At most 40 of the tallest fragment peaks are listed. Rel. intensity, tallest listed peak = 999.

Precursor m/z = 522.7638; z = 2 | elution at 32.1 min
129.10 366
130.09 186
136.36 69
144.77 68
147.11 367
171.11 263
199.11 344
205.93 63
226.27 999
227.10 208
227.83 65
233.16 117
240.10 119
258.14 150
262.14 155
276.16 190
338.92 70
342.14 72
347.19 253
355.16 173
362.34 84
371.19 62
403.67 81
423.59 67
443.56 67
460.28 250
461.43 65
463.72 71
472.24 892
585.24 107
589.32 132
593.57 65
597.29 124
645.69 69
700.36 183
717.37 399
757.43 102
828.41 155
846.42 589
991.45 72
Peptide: TPEQELAEK
Reliability: secure
Mods: none | Chemical formula: C44H73N11O18 | Calculated monoisotopic mass: 1043.5135 Da | Intensity explained: 68% | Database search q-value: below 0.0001 | Protein match: Eukaryotic translation initiation factor 3 subunit C (CHLRE_04g217550v5, A0A2K3DTD5) | Location: 608-616 | Protein's organism: Chlamydomonas reinhardtii | Precursor neutral mass: 1043.513 Da | Stretches of unproven order: none
Identified fragments:
y1-H2O: 129.10
y1-NH3: 130.09
y1: 147.11
a2: 171.11
b2: 199.11
internal-PE: 227.10
y2-H2O: 258.14
y2: 276.16
y3: 347.19
internal-PEQ: 355.16
y4: 460.28
y8-NH3++: 463.72
y8++: 472.24
b5: 585.24
y5: 589.32
internal-PEQEL: 597.29
y6-NH3: 700.36
y6: 717.37
y7-H2O: 828.41
y7: 846.42

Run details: Species in the dataset: Synechocystis sp. PCC 6803 and Chlamydomonas reinhardtii. Experimental condition: extract: co-immunoprecipitation eluate, in-gel trypsin digest. The sample was digested using trypsin. Precursor fragmentation: HCD.